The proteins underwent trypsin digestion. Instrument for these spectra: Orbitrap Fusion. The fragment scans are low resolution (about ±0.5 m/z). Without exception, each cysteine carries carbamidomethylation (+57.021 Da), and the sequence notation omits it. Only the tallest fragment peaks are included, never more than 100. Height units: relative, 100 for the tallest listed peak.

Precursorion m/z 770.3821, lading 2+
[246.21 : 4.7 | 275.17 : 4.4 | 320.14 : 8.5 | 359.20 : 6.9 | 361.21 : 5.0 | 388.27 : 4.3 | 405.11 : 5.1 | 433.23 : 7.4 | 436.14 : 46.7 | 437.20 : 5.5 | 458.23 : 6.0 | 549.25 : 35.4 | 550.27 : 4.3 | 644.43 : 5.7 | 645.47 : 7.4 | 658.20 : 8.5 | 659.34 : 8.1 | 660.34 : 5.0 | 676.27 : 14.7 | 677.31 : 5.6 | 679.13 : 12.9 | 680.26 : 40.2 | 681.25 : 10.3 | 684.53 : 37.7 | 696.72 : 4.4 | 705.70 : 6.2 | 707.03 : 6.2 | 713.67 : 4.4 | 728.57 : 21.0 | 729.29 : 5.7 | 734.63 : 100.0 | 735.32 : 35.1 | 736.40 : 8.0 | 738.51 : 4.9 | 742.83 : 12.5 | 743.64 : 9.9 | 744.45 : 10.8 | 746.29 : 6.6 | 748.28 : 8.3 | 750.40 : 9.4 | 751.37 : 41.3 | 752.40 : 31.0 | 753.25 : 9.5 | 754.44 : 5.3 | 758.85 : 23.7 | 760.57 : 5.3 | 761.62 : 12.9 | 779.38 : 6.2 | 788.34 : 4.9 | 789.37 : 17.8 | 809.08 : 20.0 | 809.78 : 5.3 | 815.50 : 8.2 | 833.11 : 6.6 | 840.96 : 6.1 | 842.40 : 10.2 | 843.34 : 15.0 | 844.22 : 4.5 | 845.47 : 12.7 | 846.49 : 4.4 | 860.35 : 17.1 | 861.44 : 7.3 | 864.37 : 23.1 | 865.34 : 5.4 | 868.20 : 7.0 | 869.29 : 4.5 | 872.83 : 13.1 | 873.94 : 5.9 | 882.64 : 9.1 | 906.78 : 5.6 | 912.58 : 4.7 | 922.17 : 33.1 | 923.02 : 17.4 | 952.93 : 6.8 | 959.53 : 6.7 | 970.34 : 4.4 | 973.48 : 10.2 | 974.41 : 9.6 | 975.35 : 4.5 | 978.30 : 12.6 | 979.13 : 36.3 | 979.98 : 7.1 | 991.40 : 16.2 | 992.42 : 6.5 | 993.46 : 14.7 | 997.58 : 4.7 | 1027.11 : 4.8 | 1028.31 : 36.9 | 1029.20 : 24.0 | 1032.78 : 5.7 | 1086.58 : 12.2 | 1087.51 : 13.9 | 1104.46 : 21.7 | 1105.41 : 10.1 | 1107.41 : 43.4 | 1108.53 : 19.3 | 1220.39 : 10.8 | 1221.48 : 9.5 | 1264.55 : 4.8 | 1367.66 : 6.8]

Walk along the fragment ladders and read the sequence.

The uncharged mass of the precursor at m/z 770.3821 (2+) is 1538.750 Da.

The y series goes from the C-terminus, and its starting value is water plus a proton (19.018):
y ion 436.14: +417.12 = a stretch of undetermined residues
y ion 549.25: +113.11 = L/I
y ion 680.26: +131.01 = M
y ion 751.37: +71.11 = A
y ion 864.37: +113.00 = L/I
y ion 993.46: +129.09 = E
y ion 1107.41: +113.95 = N
y ion 1367.66: +260.25 = possibly E + M, or F + L/I, or L/I + M(+15.99), or P + Y
Mass difference, last y ion to MH+: 172.10 = possibly A + T, or D + G

Here is the b series, read from the N-terminus and starting from a proton (1.007):
b ion 320.14: +319.13 = possibly R + Y
b ion 433.23: +113.09 = L/I
b ion 676.27: +243.04 = possibly D + K/Q, or E + N, or G + W, or R + S
b ion 789.37: +113.10 = L/I
b ion 860.35: +70.98 = A
b ion 991.40: +131.05 = M
b ion 1104.46: +113.06 = L/I
b ion 1264.55: +160.09 = C(+57.02)
End of the b ladder to MH+ - H2O: 257.20 = possibly A + W, or C(+57.02) + P, or E + K/Q, or R + T

b 320.14 plus y 1367.66 differs from the neutral mass plus two protons by 147.04 = F

So far the sequence reads [172.10]FLNELAMLC[257.20], with masses in place of the unread parts. L is written for L/I.

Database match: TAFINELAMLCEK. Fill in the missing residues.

TA weighs 172.085, for the gap of 172.10.
EK weighs 257.138, for the gap of 257.20.
Calculated mass 1538.747 Da; observed 1538.750 Da.

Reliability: 0.99
Fragment matches:
436.14: y3
549.25: y4
680.26: y5
751.37: y6
864.37: y7
993.46: y8
1107.41: y9
1367.66: y11
684.53: y11^2+
320.14: b3
433.23: b4
676.27: b6
789.37: b7
860.35: b8
991.40: b9
1104.46: b10
1264.55: b11
658.20: b6-H2O
842.40: b8-H2O
843.34: b8-NH3
973.48: b9-H2O
1086.58: b10-H2O
1087.51: b10-NH3
405.11: a4
761.62: prec-H2O^2+
437.20: y3 13C
550.27: y4 13C
677.31: b6 13C
681.25: y5 13C
844.22: b8-NH3 13C
861.44: b8 13C
865.34: y7 13C
992.42: b9 13C
1105.41: b10 13C
1108.53: y9 13C